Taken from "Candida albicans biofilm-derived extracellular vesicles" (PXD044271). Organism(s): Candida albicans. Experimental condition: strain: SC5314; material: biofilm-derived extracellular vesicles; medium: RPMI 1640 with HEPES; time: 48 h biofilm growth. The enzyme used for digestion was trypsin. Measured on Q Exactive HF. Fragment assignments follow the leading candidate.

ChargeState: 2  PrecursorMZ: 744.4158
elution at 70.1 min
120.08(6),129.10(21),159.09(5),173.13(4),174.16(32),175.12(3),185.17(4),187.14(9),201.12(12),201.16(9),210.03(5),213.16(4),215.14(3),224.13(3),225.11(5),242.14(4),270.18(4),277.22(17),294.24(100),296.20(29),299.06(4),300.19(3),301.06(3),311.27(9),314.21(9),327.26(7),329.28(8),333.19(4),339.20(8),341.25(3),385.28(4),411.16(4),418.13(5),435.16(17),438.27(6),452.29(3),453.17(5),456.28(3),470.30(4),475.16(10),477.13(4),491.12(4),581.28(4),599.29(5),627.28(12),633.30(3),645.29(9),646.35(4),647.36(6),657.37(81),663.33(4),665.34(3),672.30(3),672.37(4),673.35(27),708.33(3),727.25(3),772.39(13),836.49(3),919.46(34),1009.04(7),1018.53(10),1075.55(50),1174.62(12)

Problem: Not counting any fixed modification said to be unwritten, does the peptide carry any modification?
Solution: Modifications to report: none.

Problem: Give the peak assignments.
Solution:
ion	m/z
y1 +R	175.12
y3 +GT	333.19
y6 +PQV	657.37
y7 +D	772.39
y8 +F	919.46
y9 +V	1018.53
y10 +G	1075.55
y11 +V	1174.62
b2 +LS	201.12
b3 +L	314.21
b5 +VG	470.30
b3-H2O	296.20
b5-H2O	452.29
a2	173.13
internal LVG	270.18
internal SLV	300.19
F immonium	120.08

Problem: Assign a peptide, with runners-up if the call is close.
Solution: LSLVGVFDPQVGTR, 99%

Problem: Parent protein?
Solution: Acyl-coenzyme A oxidase (POX1-3, Q5AJD9), residues 102 to 115.

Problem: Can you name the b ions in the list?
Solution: b2, b3 and b5.